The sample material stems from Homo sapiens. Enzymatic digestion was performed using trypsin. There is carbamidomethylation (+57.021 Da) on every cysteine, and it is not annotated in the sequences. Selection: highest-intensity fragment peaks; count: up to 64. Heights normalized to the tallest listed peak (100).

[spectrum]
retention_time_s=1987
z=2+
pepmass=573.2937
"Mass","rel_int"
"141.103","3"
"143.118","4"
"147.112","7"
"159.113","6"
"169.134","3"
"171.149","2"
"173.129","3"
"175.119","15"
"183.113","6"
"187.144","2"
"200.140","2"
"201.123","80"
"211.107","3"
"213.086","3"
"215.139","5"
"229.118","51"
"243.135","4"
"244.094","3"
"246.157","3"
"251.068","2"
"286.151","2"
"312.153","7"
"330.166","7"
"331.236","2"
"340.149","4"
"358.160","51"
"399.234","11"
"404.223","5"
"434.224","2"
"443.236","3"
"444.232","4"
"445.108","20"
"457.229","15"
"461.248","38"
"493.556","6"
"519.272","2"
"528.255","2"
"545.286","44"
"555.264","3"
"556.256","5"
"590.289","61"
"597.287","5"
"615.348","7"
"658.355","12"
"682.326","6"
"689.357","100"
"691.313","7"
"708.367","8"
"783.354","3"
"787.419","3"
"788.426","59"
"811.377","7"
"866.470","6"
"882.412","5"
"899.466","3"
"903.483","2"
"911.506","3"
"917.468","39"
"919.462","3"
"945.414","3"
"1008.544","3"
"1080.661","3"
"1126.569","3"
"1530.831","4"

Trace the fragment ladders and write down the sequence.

The precursor sits at m/z 573.2937 with charge 2+, so the neutral mass is 1144.573 Da.

y series, reading in from the C-terminus, initial value water plus a proton (19.018):
y1 175.119: +156.101 = R
y2 246.157: +71.038 = A
y4 404.223: +158.066 = a gap that fits A + S, or G + T (order open)
y5 461.248: +57.025 = G
y6 590.289: +129.041 = E
y7 689.357: +99.068 = V
y8 788.426: +99.069 = V
y9 917.468: +129.042 = E
MH+ - last y ion: 228.11 = a gap that fits D + L/I, or E + V, or M + P (order open)

Start at 1.007 (a proton) and follow the b series from the N-terminus:
b2 229.118: +228.111 = a gap that fits D + L/I, or E + V, or M + P (order open)
b3 358.160: +129.042 = E
b4 457.229: +99.069 = V

These singly charged ions give only part of the sequence: [228.111 Da]EVVEG[158.066 Da]AR.

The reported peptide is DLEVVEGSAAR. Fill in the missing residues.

- DL: calculated 228.111, observed 228.111
- SA: calculated 158.069, observed 158.066
Calculated mass 1144.572 Da; observed 1144.573 Da.

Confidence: 0.99
Fragment matches:
* 175.119 = y(1)
* 201.123 = a(2)
* 211.107 = b(2)-H2O
* 215.139 = int. LE-CO
* 229.118 = b(2)
* 243.135 = int. LE
* 246.157 = y(2)
* 330.166 = a(3)
* 340.149 = b(3)-H2O
* 358.160 = b(3)
* 404.223 = y(4)
* 443.236 = y(5)-H2O
* 457.229 = b(4)
* 461.248 = y(5)
* 590.289 = y(6)
* 689.357 = y(7)
* 788.426 = y(8)
* 811.377 = b(8)-H2O
* 882.412 = b(9)-H2O
* 899.466 = y(9)-H2O
* 917.468 = y(9)